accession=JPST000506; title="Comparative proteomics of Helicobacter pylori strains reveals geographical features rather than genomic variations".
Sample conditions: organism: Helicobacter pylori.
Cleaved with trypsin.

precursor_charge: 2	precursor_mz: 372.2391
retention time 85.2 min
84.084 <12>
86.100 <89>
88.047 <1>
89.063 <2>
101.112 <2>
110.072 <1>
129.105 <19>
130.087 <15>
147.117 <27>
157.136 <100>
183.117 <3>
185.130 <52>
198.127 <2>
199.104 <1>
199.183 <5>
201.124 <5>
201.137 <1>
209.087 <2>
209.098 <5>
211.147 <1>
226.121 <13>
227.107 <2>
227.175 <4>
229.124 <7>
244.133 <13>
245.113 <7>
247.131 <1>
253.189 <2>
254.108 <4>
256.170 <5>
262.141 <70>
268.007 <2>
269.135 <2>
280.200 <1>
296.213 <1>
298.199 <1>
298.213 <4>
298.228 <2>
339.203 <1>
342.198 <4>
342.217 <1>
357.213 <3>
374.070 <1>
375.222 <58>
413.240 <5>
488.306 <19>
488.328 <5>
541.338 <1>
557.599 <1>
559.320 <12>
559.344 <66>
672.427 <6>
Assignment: ALAILDK
Confidence: high
Error: +6.4 ppm
Precursor neutral mass: 742.464 Da
Peak annotations: 130.087 -> y1-NH3+, 157.136 -> a2+, 185.130 -> b2+, 227.175 -> internal-IL, 244.133 -> y2-H2O+, 245.113 -> y2-NH3+, 256.170 -> b3+, 262.141 -> y2+, 298.213 -> internal-LAI, 357.213 -> y3-H2O+, 375.222 -> y3+, 413.240 -> internal-AILD, 488.306 -> y4+, 541.338 -> y5-H2O+, 559.344 -> y5+, 672.427 -> y6+